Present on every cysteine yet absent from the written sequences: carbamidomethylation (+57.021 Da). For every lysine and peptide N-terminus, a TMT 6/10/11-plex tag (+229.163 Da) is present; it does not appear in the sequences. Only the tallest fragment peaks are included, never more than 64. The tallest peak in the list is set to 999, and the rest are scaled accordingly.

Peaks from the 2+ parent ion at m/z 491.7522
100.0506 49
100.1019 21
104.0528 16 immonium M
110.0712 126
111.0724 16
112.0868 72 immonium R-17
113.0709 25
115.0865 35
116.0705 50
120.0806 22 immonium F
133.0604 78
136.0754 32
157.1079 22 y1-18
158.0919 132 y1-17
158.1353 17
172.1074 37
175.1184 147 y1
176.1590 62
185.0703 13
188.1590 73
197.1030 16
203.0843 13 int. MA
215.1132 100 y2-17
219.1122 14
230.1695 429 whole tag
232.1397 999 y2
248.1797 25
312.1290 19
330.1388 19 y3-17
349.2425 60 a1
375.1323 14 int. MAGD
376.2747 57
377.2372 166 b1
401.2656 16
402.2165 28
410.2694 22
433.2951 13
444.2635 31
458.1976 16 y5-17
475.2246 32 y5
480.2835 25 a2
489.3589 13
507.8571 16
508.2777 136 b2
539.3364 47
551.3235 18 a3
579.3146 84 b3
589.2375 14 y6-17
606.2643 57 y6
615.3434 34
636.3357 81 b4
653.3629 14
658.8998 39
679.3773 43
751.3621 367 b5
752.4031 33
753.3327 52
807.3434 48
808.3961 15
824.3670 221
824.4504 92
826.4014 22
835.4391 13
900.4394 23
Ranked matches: {"FMAGDGR": "99%"}
Formula: C39[13C]4H68N11[15N]O12S | Calculated monoisotopic mass: 981.4905 Da | Mass error: -0.7 ppm | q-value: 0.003 | Neutral mass: 981.490 Da | Cleavage: one end was not made by the enzyme | Residues whose order the peaks leave open: none

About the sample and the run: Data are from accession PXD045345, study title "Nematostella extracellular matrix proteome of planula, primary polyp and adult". Source species: Nematostella vectensis. Experimental condition: material: decellularized mesoglea (extracellular matrix). Digestion protease: trypsin. Instrument: Q Exactive.